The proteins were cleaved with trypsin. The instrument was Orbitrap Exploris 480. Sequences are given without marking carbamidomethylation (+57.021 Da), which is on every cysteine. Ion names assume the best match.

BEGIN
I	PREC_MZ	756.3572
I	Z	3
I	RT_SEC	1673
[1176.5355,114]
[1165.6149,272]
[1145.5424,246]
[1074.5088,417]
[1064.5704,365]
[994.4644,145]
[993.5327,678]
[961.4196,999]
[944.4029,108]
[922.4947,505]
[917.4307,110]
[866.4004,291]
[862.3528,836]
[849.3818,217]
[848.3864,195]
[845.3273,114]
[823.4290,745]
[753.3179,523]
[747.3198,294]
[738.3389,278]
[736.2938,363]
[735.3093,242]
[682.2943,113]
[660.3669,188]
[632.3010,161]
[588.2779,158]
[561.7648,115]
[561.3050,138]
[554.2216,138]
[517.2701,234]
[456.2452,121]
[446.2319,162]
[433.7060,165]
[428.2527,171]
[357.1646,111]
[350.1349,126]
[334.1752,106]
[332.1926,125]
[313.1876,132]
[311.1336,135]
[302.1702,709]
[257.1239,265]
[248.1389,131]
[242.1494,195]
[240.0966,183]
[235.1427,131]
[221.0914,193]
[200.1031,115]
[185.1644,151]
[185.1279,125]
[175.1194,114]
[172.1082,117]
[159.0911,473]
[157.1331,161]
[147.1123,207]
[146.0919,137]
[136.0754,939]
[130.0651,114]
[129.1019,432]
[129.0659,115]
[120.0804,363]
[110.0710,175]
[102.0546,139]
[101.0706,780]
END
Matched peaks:
147.1123 y1 +K
332.1926 y3 +NA
446.2319 y4 +N
517.2701 y5 +A
632.3010 y6 +D
747.3198 y7 +D
862.3528 y8 +D
961.4196 y9 +V
1074.5088 y10 +I
1145.5424 y11 +A
554.2216 b4
753.3179 b6 +QA
866.4004 b7 +L
994.4644 b8 +Q
129.1019 y1-H2O
845.3273 y8-NH3
944.4029 y9-NH3
735.3093 b6-H2O
736.2938 b6-NH3
848.3864 b7-H2O
849.3818 b7-NH3
1176.5355 b10-NH3
101.0706 a1
248.1389 a2
157.1331 internal-AL-CO
172.1082 internal-QA-CO
185.1279 internal-AL
200.1031 internal-QA
242.1494 internal-LQ
257.1239 internal-QQ
313.1876 internal-QAL
120.0804 Imm-F
136.0754 Imm-Y
Sequence: QFYDQALQQAIVDDDANNAK
Reliability: 99%
Elemental formula: C97H147N27O36
Monoisotopic mass: 2266.0502 Da
Matched intensity: 58%
Cleavages seen: 14 of 19
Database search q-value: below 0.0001
Observed mass: 2266.050 Da